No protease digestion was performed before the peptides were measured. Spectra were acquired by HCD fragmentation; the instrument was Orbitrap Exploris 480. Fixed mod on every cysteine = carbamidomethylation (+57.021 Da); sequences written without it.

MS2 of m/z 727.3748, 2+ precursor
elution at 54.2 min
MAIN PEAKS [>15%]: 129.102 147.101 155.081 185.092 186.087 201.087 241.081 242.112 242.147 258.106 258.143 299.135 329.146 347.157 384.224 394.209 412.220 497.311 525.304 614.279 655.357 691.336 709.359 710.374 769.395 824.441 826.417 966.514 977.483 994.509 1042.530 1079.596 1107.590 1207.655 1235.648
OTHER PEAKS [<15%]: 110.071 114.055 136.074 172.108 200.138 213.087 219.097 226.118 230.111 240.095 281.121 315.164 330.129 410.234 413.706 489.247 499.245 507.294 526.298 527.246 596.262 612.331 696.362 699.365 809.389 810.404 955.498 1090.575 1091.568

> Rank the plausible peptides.
1. [+42.0106]-AANLSRNGPALQEA - high

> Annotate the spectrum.
- y2 +EA, 219.097
- y3 +Q, 347.157
- y9, 955.498
- y10 +S, 1042.530
- b1 +[+42.0106]-A, 114.055
- b2 +A, 185.092
- b3 +N, 299.135
- b4 +L, 412.220
- b6 +SR, 655.357
- b7 +N, 769.395
- b8 +G, 826.417
- b10 +PA, 994.509
- b11 +L, 1107.590
- b12 +Q, 1235.648
- y2-H2O, 201.087
- y3-H2O, 329.146
- y3-NH3, 330.129
- b3-H2O, 281.121
- b4-H2O, 394.209
- b8-NH3, 809.389
- b10-NH3, 977.483
- b10-NH3++, 489.247
- b11-NH3, 1090.575
- a4, 384.224
- a10, 966.514
- a11, 1079.596
- a12, 1207.655
- int. GP, 155.081
- int. AN, 186.087
- int. GPA, 226.118
- int. NLS, 315.164

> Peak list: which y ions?
y2, y3, y9 and y10.

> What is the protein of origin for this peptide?
Drebrin-like protein (DBNL, Q9UJU6), residues 2 to 15.